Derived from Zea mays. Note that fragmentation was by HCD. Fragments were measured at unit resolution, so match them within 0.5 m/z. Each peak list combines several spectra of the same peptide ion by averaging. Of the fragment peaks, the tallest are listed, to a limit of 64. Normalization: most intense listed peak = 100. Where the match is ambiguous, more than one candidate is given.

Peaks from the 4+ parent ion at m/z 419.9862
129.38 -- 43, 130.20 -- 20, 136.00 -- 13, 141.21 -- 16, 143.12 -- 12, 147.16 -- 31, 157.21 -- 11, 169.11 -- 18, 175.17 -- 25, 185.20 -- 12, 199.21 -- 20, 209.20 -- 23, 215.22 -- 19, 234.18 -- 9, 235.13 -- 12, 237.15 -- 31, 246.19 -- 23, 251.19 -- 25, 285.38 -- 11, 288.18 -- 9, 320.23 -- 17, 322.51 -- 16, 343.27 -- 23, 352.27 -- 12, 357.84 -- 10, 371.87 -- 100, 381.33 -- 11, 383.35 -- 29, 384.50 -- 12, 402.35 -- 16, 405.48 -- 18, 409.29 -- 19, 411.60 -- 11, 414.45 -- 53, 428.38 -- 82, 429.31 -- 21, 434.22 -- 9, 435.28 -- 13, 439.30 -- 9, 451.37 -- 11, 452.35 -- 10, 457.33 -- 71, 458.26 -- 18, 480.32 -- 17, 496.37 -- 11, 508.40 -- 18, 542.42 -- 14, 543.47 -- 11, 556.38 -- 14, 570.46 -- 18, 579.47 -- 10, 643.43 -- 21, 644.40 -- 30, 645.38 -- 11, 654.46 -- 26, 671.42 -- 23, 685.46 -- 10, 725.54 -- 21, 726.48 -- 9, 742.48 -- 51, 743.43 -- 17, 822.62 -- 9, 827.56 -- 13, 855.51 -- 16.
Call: RYHIN(deam)GLPAGTIHVK
Posterior probability: 99%
Alternatives: -
Chemical formula: C76H121N23O20; Calculated mass: 1675.9158 Da; Share of listed intensity explained: 46%; Bonds covered: 12 of 14
Assignments: {"b6^2": 371.87, "b7^2": 428.38, "b3": 457.33, "b6": 742.48, "y1": 147.16, "y3": 383.35, "y6": 654.46, "y2": 246.19, "b5^2": 343.27, "y7": 725.54, "b4": 570.46, "b3+i": 458.26, "b2": 320.23, "b6+i": 743.43, "b7": 855.51, "a4": 542.42, "y4": 496.37, "y5-H2O": 579.47, "b5": 685.46, "y8": 822.62, "y7+i": 726.48, "b3-H2O": 439.30}